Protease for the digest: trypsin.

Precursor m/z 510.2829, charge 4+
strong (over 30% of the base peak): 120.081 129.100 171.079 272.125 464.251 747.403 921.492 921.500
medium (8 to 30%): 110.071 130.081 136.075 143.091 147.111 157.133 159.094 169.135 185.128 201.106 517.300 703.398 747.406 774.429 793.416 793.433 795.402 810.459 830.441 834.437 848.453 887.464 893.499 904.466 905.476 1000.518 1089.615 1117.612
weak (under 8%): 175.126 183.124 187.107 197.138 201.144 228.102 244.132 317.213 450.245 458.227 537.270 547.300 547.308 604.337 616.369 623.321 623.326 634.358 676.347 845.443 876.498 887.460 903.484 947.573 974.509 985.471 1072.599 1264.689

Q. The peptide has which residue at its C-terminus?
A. That is lysine (K).

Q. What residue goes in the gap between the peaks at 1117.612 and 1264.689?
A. gap=147.077; residue=phenylalanine (F); residue mass=147.068

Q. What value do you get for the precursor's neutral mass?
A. Computed: 2037.102 Da. Method: (m/z − 1.00728) × 4.

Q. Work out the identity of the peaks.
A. y1 = 147.111 | y3 = 317.213 | y5 = 517.300 | y6 = 616.369 | y7 = 703.398 | y8 = 774.429 | y9 = 921.500 | b6 = 623.326 | b8 = 793.433 | b9 = 921.492 | b11 = 1117.612 | b12 = 1264.689 | b3-H2O++ = 120.081 | b9-H2O = 903.484 | b9-NH3 = 904.466 | b10-H2O = 1000.518 | a9 = 893.499 | a11 = 1089.615 | internal AEA = 272.125 | imm(H) = 110.071

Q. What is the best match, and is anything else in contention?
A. KAGQTHLGQPVFASVAEAVK, 0.99

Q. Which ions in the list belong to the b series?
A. b6, b8, b9, b11 and b12.

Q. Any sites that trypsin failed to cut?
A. The number of missed sites is 1: after K1.